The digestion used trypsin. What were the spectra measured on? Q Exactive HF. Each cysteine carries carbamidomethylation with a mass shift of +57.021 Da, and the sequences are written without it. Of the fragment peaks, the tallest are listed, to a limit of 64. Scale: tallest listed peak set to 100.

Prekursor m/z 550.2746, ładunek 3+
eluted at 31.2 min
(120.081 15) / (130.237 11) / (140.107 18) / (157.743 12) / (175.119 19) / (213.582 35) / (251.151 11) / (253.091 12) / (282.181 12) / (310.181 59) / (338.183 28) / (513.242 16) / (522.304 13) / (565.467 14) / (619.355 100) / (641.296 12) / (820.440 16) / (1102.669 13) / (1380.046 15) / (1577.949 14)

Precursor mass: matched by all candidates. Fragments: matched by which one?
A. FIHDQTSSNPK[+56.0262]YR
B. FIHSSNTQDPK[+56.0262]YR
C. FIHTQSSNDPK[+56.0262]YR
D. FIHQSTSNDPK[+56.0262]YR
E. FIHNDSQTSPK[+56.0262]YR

Candidate A, FIHDQTSSNPK[+56.0262]YR. Matches among the b and y ions: 8 for A, 5 for B, 5 for C, 5 for D and 5 for E.

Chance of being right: 0.90
What each peak is: 120.08 is immonium F, 175.12 is y1, 251.15 is internal IH, 253.09 is internal HD, 282.18 is internal PK[+56.0262], 310.18 is y4++, 338.18 is y2, 513.24 is b4, 522.30 is y3, 619.36 is y4, 641.30 is b5, 820.44 is y6